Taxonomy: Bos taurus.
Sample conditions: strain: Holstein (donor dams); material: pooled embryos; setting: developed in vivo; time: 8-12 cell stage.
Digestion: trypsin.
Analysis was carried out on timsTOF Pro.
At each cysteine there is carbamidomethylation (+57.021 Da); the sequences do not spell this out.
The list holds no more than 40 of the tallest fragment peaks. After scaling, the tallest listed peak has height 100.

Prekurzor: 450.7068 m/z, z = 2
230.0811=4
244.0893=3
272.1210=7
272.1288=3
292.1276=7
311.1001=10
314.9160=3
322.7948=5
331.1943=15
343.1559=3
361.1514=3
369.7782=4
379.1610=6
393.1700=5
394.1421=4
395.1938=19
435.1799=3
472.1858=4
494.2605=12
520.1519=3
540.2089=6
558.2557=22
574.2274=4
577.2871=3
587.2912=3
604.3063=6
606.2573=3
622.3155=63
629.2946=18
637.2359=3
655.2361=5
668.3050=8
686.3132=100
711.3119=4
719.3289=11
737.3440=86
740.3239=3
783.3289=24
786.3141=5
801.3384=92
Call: YDVGGNLY
Conf.: 0.95
Elemental formula: C41H57N9O14
Precursor mass error: -3.8 ppm
Cleavages seen: 5 of 7
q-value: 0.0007
Source protein: KBTBD8 protein (KBTBD8, Q17Q93)
Location: 51-58
Observed mass: 899.399 Da
Peak annotations:
230.0811=4 "unknown"
244.0893=3 "unknown"
272.1210=7 "internal DVG"
272.1288=3 "unknown"
292.1276=7 "unknown"
311.1001=10 "unknown"
314.9160=3 "unknown"
322.7948=5 "unknown"
331.1943=15 "unknown"
343.1559=3 "unknown"
361.1514=3 "unknown"
369.7782=4 "unknown"
379.1610=6 "unknown"
393.1700=5 "unknown"
394.1421=4 "unknown"
395.1938=19 "unknown"
435.1799=3 "b4"
472.1858=4 "unknown"
494.2605=12 "unknown"
520.1519=3 "unknown"
540.2089=6 "unknown"
558.2557=22 "unknown"
574.2274=4 "unknown"
577.2871=3 "unknown"
587.2912=3 "unknown"
604.3063=6 "unknown"
606.2573=3 "b6"
622.3155=63 "y6"
629.2946=18 "unknown"
637.2359=3 "unknown"
655.2361=5 "unknown"
668.3050=8 "unknown"
686.3132=100 "unknown"
711.3119=4 "unknown"
719.3289=11 "b7"
737.3440=86 "y7"
740.3239=3 "unknown"
783.3289=24 "unknown"
786.3141=5 "unknown"
801.3384=92 "unknown"